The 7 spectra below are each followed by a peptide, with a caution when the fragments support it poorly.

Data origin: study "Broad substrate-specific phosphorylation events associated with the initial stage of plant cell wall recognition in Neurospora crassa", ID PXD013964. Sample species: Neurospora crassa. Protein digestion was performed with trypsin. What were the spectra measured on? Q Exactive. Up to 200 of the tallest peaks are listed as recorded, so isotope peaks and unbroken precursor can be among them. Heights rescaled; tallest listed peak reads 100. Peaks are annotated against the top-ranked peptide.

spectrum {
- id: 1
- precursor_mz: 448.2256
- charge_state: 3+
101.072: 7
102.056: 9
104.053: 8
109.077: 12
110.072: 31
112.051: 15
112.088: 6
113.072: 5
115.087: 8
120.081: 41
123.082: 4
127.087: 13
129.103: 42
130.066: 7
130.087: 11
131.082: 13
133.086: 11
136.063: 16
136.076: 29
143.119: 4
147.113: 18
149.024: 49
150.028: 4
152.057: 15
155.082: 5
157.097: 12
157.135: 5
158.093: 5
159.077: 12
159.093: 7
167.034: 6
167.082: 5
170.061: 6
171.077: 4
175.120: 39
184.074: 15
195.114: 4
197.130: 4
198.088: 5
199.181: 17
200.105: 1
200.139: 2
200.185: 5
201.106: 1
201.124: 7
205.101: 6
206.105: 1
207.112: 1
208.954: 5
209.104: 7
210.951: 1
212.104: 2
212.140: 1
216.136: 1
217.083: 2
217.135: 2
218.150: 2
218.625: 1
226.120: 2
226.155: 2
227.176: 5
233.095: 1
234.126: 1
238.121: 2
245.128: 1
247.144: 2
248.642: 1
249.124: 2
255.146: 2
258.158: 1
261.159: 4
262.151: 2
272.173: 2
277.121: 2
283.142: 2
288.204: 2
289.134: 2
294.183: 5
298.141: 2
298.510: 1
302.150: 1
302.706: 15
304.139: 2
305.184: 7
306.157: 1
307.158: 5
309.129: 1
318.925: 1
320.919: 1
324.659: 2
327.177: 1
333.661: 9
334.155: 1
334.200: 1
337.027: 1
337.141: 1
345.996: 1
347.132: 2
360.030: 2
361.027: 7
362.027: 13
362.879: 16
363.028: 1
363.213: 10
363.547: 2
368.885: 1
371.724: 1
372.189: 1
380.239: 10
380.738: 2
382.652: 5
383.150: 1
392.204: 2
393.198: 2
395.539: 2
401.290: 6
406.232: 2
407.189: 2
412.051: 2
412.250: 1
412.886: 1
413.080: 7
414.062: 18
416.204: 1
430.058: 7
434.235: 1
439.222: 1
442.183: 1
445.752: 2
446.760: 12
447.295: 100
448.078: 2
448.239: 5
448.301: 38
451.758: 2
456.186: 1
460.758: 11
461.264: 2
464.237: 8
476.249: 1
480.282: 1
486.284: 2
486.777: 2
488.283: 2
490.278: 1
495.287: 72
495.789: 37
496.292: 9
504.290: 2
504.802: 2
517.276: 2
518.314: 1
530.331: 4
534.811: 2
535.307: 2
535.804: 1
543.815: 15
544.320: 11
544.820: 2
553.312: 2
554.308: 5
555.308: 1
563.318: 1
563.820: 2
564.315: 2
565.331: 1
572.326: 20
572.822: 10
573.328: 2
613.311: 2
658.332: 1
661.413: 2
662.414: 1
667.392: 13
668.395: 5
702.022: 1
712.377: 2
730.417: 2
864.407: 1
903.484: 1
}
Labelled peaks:
y1 +R	175.12
y2 +L	288.20
y3 +L	401.29
y4 +E	530.33
y5 +H	667.39
y5 2+	334.20
y6 2+ +R	412.25
y9 3+ +PPS[Phospho]	395.54
b2 +TG	159.08
y1-NH3	158.09
y8-H3PO4 2+	495.29
y9-H3PO4 2+	543.82
y10-H3PO4 2+	572.33
b3-H2O	238.12
a2	131.08
imm. E	102.06
imm. H	110.07
imm. R-NH3	112.09
y8-H3PO4 2+ 13C	495.79
y8-H3PO4 2+ 13C2	496.29
y9-H3PO4 2+ 13C	544.32
y9-H3PO4 2+ 13C2	544.82
y5 13C	668.40
Candidate: TGPPS[Phospho]RHELLR 99%
PTMs: phosphorylation on S5; Mass error: -0.4 ppm; Explained intensity: 25%; Protein match: LIM and Rho-GAP domain-containing protein (amyc, Q7SH40); Taxon: Neurospora crassa

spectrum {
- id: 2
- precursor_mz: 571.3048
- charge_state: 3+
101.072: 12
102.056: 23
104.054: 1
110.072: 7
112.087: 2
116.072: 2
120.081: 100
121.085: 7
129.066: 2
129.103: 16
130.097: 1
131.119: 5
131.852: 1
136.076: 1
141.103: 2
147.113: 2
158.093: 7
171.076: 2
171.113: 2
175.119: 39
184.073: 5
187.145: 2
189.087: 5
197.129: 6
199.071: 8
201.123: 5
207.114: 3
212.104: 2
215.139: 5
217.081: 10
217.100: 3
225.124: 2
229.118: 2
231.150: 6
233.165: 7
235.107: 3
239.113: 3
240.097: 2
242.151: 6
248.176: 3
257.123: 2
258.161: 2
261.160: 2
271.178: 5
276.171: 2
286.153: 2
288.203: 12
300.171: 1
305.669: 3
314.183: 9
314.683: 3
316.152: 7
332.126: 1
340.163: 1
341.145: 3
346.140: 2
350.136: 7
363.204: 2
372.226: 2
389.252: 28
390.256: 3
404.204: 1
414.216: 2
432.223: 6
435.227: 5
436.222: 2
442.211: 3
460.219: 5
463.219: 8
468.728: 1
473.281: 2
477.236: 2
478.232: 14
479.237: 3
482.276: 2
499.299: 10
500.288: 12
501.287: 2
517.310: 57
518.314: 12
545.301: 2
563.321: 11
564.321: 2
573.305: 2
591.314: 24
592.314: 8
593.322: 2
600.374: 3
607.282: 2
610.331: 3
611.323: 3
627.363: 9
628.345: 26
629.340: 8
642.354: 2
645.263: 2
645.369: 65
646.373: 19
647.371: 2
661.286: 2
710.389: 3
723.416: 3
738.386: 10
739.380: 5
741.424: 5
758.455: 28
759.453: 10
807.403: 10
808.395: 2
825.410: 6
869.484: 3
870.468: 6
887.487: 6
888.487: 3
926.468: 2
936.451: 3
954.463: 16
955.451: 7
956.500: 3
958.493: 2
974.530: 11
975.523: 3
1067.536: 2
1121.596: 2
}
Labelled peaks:
y1 +R	175.12
y2 +L	288.20
y3 +T	389.25
y4 +Q	517.31
y5 +Q	645.37
y6 +L	758.46
y7 +E	887.49
y8 +S	974.53
y9 +F	1121.60
b2 +KF	276.17
b3 +S	363.20
b4 +D	478.23
b5 +I	591.31
b6 +F	738.39
b7 +S	825.41
b8 +E	954.46
b9 +L	1067.54
y1-NH3	158.09
y2-NH3	271.18
y3-NH3	372.23
y4-H2O	499.30
y4-NH3	500.29
y5-H2O	627.36
y5-NH3	628.35
y5-H2O 2+	314.18
y6-NH3	741.42
y7-H2O	869.48
y7-NH3	870.47
b2-H2O	258.16
b4-H2O	460.22
b5-H2O	573.31
b7-H2O	807.40
b7-NH3	808.40
b7-H2O 2+	404.20
b8-H2O	936.45
b8-H2O 2+	468.73
a2	248.18
a5	563.32
a6	710.39
a8	926.47
internal TL-CO	187.15
internal SE-CO	189.09
internal TL-H2O	197.13
internal SE-H2O	199.07
internal DI-CO	201.12
internal FS-CO	207.11
internal TL	215.14
internal SE	217.08
internal DI	229.12
internal IF-CO	233.17
internal FS	235.11
internal LQ	242.15
internal QQ	257.12
internal IF	261.16
internal SDI	316.15
internal FSD-H2O	332.13
internal FSD	350.14
internal FSDI	463.22
internal IFSE	477.24
imm. Q	101.07
imm. E	102.06
imm. R-NH3	112.09
imm. F	120.08
imm. F 13C	121.09
y5-H2O 2+ 13C	314.68
y3 13C	390.26
b4 13C	479.24
y4-NH3 13C	501.29
y4 13C	518.31
a5 13C	564.32
b5 13C	592.31
b5 13C2	593.32
y5 13C	646.37
y5 13C2	647.37
y6 13C	759.45
y7 13C	888.49
Candidate: KFSDIFSELQQTLR 99%
PTMs: none; Mass error: -0.9 ppm; Explained intensity: 84%; Protein match: Phospho-2-dehydro-3-deoxyheptonate aldolase (aro-8, P80576); Taxon: Neurospora crassa

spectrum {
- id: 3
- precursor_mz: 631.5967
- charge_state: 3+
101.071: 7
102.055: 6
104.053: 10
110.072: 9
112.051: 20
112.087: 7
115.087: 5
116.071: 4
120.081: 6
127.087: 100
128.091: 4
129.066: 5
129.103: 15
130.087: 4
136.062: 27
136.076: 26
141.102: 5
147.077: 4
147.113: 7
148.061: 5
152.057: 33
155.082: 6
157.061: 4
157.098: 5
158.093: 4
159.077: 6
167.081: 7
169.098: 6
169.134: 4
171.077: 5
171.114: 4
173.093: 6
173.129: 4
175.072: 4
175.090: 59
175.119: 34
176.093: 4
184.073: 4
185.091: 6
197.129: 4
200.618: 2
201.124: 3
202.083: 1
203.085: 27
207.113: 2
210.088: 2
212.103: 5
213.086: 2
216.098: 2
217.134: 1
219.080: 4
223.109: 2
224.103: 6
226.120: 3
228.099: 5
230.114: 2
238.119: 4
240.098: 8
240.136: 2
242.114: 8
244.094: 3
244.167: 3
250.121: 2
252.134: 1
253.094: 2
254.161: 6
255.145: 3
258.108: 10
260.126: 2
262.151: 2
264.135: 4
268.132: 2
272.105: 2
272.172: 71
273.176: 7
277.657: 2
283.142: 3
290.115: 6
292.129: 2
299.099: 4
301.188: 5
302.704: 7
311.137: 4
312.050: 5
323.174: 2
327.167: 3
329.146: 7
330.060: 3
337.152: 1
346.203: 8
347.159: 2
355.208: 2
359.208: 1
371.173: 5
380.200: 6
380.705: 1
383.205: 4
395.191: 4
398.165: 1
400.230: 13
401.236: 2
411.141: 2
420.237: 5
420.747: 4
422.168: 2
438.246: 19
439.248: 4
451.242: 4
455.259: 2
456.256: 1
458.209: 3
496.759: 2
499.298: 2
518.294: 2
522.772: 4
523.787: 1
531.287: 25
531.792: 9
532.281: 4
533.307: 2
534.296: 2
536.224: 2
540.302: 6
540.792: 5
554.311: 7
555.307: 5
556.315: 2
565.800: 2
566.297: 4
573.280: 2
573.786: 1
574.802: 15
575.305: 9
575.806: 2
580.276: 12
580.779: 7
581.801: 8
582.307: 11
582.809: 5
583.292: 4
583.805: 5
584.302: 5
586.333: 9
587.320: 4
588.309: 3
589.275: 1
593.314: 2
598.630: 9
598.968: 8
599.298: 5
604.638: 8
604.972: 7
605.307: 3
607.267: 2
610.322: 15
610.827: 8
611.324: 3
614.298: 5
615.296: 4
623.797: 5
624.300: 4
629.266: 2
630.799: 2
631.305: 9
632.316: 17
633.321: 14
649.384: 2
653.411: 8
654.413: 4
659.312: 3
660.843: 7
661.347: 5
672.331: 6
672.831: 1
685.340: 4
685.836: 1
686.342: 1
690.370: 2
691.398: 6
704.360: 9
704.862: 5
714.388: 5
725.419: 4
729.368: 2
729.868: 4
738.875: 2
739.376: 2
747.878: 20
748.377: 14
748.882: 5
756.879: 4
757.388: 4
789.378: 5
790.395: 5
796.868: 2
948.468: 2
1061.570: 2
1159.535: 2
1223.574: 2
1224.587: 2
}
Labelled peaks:
y1 +R	175.12
y2 +P	272.17
y4 +PS[Phospho]	536.22
y6 +PR	789.38
y6 2+	395.19
y10 2+	629.27
b2 +AM	203.09
b3 +S	290.12
y1-NH3	158.09
y2-H2O	254.16
y2-NH3	255.15
y4-H3PO4	438.25
y6-H3PO4	691.40
y6-H3PO4 2+	346.20
y8-H3PO4 2+	458.21
y10-H3PO4	1159.54
y10-H3PO4 2+	580.28
y12-H3PO4 2+	659.31
y15-H3PO4 2+	796.87
b3-H2O	272.11
a2	175.09
internal STA-H2O	242.11
internal STA	260.13
internal SSTA	347.16
imm. M	104.05
imm. R-NH3	112.09
imm. F	120.08
a2 13C	176.09
y2 13C	273.18
y4-H3PO4 13C	439.25
y10-H3PO4 2+ 13C	580.78
Candidate: AMSSTASPFGS[Phospho]PRPS[Phospho]PR 95%
PTMs: phosphorylation on S11 and phosphorylation on S15; Mass error: -0.3 ppm; Explained intensity: 26%; Protein match: CCCH zinc finger and SMR domain-containing protein (NCU07418, Q7S1F5); Taxon: Neurospora crassa

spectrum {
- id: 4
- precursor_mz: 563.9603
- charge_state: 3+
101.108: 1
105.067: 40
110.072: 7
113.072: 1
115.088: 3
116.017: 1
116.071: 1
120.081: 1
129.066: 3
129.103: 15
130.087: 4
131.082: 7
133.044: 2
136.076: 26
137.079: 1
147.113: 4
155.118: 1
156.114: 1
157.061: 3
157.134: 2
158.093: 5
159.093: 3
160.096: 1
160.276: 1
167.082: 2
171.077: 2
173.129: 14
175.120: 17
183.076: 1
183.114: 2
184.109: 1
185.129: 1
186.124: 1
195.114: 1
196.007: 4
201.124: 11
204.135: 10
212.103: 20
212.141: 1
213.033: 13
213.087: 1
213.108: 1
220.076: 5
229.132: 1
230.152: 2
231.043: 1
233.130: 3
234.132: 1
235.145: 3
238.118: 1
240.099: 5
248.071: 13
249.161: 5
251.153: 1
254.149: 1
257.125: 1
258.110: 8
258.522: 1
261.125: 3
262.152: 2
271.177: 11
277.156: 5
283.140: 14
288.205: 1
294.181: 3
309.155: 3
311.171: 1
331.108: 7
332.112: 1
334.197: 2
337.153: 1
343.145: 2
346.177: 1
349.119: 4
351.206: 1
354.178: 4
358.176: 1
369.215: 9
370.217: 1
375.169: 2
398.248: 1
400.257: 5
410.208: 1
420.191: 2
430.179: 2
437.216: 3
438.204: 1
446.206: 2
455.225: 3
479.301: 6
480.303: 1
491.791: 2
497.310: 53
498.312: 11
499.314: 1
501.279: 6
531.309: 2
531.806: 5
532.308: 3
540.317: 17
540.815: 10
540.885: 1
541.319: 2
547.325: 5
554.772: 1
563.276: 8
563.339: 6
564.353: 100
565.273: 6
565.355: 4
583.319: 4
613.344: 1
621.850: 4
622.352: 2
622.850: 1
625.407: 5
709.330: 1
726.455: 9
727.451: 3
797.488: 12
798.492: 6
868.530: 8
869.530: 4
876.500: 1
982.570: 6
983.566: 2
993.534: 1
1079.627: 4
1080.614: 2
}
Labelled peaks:
y1 +K	147.11
y2 +G	204.14
y4 +PV	400.26
y5 +P	497.31
y5 2+	249.16
y6 +K	625.41
y7 +T	726.46
y8 +A	797.49
y9 +A	868.53
y10 +N	982.57
y10 2+	491.79
y11 +P	1079.63
y11 2+	540.32
y12 2+ +Y	621.85
b2 +SC[Carbamidomethyl]	248.07
b3 +T	349.12
y1-H2O	129.10
y1-NH3	130.09
y2-H2O	186.12
y11-H2O 2+	531.31
y11-NH3 2+	531.81
b3-H2O	331.11
b4-H2O	430.18
a2	220.08
internal TV-CO	173.13
internal TV-H2O	183.11
internal PN-CO	184.11
internal PP	195.11
internal TV	201.12
internal PN	212.10
internal TK-H2O	212.14
internal TK	230.15
internal YP-CO	233.13
internal PVG	254.15
internal NAA	257.13
internal YP	261.13
internal PNA	283.14
internal PPV	294.18
internal PPVG	351.21
internal PNAA	354.18
internal NAAT	358.18
internal YPN	375.17
internal YPNA	446.21
internal PNAAT	455.23
internal PNAATK	583.32
imm. K	101.11
imm. C(cam)	133.04
imm. Y	136.08
imm. Y 13C	137.08
internal YP-CO 13C	234.13
b3-H2O 13C	332.11
y5 13C	498.31
y5 13C2	499.31
y11-NH3 2+ 13C	532.31
y11 2+ 13C	540.82
y11 2+ 13C2	541.32
y12 2+ 13C	622.35
y12 2+ 13C2	622.85
y8 13C	798.49
y9 13C	869.53
y10 13C	983.57
Candidate: SC[Carbamidomethyl]TVYPNAATKPPVGK 99%
PTMs: carbamidomethylation on C2; Mass error: +2.1 ppm; Explained intensity: 52%; Protein match: Peptidase S59 domain-containing protein (NCU04784, Q7S6Q1); Taxon: Neurospora crassa

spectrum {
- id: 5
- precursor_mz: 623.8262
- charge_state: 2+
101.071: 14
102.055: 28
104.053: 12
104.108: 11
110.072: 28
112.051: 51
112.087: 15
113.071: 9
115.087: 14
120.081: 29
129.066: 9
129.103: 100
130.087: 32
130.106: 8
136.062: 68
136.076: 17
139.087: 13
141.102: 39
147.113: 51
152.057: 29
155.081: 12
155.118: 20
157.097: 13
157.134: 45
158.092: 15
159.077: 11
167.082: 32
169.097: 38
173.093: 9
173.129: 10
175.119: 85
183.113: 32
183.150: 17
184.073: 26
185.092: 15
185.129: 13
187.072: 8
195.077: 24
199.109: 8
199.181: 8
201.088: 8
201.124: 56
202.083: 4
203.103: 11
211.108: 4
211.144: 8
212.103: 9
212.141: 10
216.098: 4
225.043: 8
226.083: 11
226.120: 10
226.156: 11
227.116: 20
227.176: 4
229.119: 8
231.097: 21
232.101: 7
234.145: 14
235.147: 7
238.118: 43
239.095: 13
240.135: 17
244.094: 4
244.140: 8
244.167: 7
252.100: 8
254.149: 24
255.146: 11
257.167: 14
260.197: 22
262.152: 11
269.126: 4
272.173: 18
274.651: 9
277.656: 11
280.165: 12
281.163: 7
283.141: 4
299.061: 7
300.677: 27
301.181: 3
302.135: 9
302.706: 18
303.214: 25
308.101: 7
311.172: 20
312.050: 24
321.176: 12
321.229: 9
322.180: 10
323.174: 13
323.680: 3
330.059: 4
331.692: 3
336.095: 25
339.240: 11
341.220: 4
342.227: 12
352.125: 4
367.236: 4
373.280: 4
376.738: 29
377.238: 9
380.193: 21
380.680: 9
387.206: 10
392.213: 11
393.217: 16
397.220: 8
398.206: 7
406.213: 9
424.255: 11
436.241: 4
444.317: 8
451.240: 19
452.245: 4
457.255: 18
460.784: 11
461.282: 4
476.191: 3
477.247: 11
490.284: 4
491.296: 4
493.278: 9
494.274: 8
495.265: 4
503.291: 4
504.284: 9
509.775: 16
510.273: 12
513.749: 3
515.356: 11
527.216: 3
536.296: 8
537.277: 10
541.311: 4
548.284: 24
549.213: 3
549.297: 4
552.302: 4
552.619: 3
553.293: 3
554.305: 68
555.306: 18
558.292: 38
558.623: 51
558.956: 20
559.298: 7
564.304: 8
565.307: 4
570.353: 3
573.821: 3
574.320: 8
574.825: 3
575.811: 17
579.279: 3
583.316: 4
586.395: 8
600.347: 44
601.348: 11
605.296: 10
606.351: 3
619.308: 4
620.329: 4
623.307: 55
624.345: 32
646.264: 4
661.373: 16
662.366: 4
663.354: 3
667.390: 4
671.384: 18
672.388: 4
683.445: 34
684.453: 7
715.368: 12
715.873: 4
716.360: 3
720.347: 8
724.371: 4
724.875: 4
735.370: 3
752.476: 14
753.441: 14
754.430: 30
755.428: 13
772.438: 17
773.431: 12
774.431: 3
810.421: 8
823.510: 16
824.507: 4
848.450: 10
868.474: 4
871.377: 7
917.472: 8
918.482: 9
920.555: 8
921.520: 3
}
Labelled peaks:
y1 +K	147.11
y2 +L	260.20
y3 +I	373.28
y4 +A	444.32
y5 +A	515.36
y6 +A	586.40
y7 +P	683.45
y7 2+	342.23
y10 2+ +PAS[Phospho]	509.78
b2 +EV	229.12
y1-H2O	129.10
y1-NH3	130.09
y8-H3PO4 2+	376.74
y9-H3PO4	823.51
y10-H3PO4	920.56
y10-H3PO4 2+	460.78
b2-H2O	211.11
a1	102.06
a2	201.12
y1-H2O 13C	130.11
y8-H3PO4 2+ 13C	377.24
y10-H3PO4 2+ 13C	461.28
y10 2+ 13C	510.27
y7 13C	684.45
y9-H3PO4 13C	824.51
Candidate: EVPAS[Phospho]PAAAILK 90%
PTMs: phosphorylation on S5; Mass error: +0.7 ppm; Explained intensity: 17%; Protein match: Vacuolar assembly protein (NCU05902, Q7S403); Taxon: Neurospora crassa

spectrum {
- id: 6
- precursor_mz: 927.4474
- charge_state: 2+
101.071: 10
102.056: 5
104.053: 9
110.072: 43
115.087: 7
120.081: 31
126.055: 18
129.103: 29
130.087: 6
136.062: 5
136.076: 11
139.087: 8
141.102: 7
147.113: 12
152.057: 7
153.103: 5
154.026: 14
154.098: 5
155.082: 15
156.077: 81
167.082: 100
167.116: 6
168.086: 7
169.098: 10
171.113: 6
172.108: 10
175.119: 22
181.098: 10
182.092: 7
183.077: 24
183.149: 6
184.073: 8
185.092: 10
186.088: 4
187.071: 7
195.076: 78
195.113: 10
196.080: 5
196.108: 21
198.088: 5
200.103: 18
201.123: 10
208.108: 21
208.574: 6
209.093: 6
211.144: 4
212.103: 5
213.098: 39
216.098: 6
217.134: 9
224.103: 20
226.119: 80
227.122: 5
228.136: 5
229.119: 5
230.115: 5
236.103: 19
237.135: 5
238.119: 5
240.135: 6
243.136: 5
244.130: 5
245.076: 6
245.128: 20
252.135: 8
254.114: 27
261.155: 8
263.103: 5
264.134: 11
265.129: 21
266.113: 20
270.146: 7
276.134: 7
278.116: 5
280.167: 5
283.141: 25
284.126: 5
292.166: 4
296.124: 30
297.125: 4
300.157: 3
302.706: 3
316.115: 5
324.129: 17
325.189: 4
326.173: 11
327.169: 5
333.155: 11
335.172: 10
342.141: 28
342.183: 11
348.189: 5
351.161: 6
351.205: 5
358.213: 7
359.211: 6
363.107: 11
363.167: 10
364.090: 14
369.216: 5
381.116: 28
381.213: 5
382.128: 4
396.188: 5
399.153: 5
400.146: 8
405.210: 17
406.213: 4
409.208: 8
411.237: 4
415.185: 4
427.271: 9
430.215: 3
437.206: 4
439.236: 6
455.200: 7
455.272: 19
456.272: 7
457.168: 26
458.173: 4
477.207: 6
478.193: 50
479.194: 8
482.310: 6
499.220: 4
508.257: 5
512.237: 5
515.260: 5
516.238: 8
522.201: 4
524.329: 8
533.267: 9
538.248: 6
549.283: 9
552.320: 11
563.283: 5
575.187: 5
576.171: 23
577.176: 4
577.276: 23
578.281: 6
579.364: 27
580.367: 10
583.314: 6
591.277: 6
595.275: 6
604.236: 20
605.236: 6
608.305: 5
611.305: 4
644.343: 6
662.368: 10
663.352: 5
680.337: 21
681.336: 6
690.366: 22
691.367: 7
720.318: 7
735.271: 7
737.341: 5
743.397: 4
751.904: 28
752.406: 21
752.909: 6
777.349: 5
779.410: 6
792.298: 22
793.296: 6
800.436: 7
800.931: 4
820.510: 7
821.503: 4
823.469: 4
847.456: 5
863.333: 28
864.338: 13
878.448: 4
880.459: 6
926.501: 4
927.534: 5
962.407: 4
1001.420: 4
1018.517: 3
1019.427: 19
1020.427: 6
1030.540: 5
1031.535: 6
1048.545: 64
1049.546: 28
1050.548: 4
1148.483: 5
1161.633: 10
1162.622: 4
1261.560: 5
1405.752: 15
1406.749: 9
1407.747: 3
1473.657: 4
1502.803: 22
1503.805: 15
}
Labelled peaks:
y1 +K	147.11
y2 +N	261.16
y3 +S	348.19
y4 +G	405.21
y5 +Q	533.27
y6 +F	680.34
y7 +V	779.41
y8 +T	880.46
y10 +PA	1048.55
y11 +L	1161.63
y13 +PF	1405.75
y14 +P	1502.80
y14 2+	751.90
y15 2+ +P	800.44
y1-H2O	129.10
y1-NH3	130.09
y2-NH3	244.13
y5-H2O	515.26
y5-NH3	516.24
y10-H2O	1030.54
y14-NH3 2+	743.40
b3-H3PO4	254.11
imm. Q	101.07
imm. F	120.08
y4 13C	406.21
y6 13C	681.34
y14 2+ 13C	752.41
y14 2+ 13C2	752.91
y15 2+ 13C	800.93
y10 13C	1049.55
y10 13C2	1050.55
y13 13C	1406.75
y13 13C2	1407.75
y14 13C	1503.81
Candidate: S[Phospho]SPPPFLPATVFQGSNK 65% / SS[Phospho]PPPFLPATVFQGSNK 35%
Positional isomers that this scan does not fully resolve.
Protein match: Uncharacterized protein (NCU03106, Q7SFY8); Taxon: Neurospora crassa

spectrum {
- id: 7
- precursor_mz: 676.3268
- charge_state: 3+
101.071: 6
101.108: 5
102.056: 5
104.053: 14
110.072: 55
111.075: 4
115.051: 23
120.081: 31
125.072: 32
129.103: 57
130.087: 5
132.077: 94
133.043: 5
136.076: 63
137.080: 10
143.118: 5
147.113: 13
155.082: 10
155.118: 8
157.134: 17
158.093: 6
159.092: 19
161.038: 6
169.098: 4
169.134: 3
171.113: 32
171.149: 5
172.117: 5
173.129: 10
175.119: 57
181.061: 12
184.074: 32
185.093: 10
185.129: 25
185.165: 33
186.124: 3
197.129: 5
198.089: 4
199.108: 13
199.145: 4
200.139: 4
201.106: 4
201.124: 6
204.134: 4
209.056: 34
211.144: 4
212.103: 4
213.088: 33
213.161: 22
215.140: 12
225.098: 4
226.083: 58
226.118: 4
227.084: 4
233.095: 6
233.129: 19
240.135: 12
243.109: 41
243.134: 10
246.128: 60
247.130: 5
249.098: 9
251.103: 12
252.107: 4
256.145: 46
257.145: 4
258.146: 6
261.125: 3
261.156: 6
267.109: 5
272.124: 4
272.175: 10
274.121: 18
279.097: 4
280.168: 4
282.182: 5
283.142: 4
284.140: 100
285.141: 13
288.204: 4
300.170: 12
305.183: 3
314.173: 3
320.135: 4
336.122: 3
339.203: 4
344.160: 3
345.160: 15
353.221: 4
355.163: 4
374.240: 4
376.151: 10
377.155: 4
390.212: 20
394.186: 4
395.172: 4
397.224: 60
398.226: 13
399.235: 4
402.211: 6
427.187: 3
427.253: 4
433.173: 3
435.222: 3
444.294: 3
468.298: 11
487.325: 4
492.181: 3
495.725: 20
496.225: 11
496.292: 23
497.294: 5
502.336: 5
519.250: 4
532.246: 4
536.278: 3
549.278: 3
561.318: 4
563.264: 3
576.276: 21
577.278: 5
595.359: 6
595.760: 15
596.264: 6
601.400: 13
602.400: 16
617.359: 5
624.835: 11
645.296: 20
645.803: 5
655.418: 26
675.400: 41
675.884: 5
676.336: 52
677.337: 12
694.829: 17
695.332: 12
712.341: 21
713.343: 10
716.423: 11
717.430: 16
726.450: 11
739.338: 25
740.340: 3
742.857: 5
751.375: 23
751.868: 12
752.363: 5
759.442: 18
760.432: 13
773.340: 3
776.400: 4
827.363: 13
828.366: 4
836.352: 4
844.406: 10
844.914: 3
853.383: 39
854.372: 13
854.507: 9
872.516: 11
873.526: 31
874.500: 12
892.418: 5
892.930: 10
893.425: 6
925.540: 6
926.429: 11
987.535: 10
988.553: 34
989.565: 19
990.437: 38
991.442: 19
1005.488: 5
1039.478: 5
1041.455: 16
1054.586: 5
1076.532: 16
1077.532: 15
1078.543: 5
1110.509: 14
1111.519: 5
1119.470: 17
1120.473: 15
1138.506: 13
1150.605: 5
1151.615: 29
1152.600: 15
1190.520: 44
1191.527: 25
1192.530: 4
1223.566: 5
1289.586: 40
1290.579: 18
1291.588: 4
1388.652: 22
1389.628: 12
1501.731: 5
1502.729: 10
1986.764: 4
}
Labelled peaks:
y1 +R	175.12
y4 +GSA	390.21
y5 +E	519.25
y6 +G	576.28
y7 +Y	739.34
y8 +N	853.38
y8 2+	427.19
y9 +H	990.44
y9 2+	495.73
y10 +E	1119.47
y11 +A	1190.52
y11 2+	595.76
y12 +V	1289.59
y12 2+	645.30
y13 +V	1388.65
y13 2+	694.83
y14 +L	1501.73
y14 2+	751.38
y15 2+ +W	844.41
y16 2+ +P	892.93
b2 +NQ	243.11
y1-NH3	158.09
y8-NH3	836.35
y14-NH3 2+	742.86
b2-H2O	225.10
b2-NH3	226.08
internal PWL	397.22
internal PWLV	496.29
internal PWLVV	595.36
imm. Q	101.07
imm. E	102.06
imm. H	110.07
imm. Y	136.08
imm. W	159.09
imm. H 13C	111.08
imm. Y 13C	137.08
b2-NH3 13C	227.08
internal PWL 13C	398.23
y9 2+ 13C	496.23
internal PWLV 13C	497.29
y6 13C	577.28
y11 2+ 13C	596.26
y12 2+ 13C	645.80
y13 2+ 13C	695.33
y7 13C	740.34
y15 2+ 13C	844.91
y16 2+ 13C	893.43
y9 13C	991.44
y10 13C	1120.47
y11 13C	1191.53
y11 13C2	1192.53
y12 13C	1290.58
y12 13C2	1291.59
Candidate: NQPWLVVAEHNYGEGSAR 99%
PTMs: none; Mass error: -3.5 ppm; Explained intensity: 35%; Protein match: Aconitate hydratase, mitochondrial (NCU04280, Q1K789); Taxon: Neurospora crassa